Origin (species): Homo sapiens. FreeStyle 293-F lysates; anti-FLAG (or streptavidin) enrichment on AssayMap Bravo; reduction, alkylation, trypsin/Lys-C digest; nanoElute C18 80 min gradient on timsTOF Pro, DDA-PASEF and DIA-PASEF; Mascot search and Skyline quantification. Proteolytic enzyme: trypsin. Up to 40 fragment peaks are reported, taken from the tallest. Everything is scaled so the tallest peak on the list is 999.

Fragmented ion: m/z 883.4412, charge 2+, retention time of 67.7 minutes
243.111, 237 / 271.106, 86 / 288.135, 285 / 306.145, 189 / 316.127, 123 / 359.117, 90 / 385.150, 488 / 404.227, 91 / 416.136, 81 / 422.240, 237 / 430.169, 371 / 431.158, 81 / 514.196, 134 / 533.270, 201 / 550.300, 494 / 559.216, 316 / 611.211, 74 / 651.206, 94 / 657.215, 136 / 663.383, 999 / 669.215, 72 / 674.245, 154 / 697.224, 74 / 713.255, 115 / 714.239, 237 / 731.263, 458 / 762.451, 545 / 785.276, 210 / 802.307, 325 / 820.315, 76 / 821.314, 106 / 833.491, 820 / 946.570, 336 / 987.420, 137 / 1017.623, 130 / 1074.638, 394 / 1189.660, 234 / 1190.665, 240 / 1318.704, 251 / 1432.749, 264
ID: E[Carbamidomethyl]FNEDGALAVLQQFK
Match confidence: speculative
Other candidates: [Carbamidomethyl]-EFNEDGALAVLQQFK [speculative]
The site of the modification is ambiguous.
Precursor neutral mass: 1764.868 Da
Assignments, assuming the first: 306.145 [a2] | 316.127 [b2-H2O] | 404.227 [y3-H2O] | 422.240 [y3] | 430.169 [b3-H2O] | 431.158 [b3-NH3] | 533.270 [y4-NH3] | 550.300 [y4] | 559.216 [b4-H2O] | 663.383 [y5] | 674.245 [b5-H2O] | 731.263 [b6-H2O] | 762.451 [y6] | 802.307 [b7-H2O] | 820.315 [b7] | 833.491 [y7] | 946.570 [y8] | 987.420 [b9-NH3] | 1017.623 [y9] | 1074.638 [y10] | 1189.660 [y11] | 1190.665 [y11 isotope] | 1318.704 [y12] | 1432.749 [y13]